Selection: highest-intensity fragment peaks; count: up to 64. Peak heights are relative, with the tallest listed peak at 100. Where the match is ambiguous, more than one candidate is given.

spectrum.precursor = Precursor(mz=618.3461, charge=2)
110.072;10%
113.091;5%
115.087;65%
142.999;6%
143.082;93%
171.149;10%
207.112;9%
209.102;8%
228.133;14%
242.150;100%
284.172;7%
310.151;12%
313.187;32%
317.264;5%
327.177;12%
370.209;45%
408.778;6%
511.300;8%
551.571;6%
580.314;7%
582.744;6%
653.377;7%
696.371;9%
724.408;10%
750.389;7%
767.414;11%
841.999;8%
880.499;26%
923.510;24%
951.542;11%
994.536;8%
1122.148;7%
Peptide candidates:
#1 AAVQKAIPM(+15.99)YK, probability 75%
#2 another sequence or form, probability 25%
Measured neutral mass: 1234.678 Da
Explained peaks:
| m/z | ion |
|---|---|
| 242.150 | b3 |
| 143.082 | b2 |
| 115.087 | a2 |
| 370.209 | b4 |
| 228.133 | int(VQ) |
| 994.536 | y8 |

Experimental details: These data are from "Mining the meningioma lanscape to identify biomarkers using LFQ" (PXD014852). The sample is from Homo sapiens. Sample details: material: brain tumor tissue; clinical group: meningioma. Digested with trypsin. Instrument and fragmentation method: Q Exactive, HCD.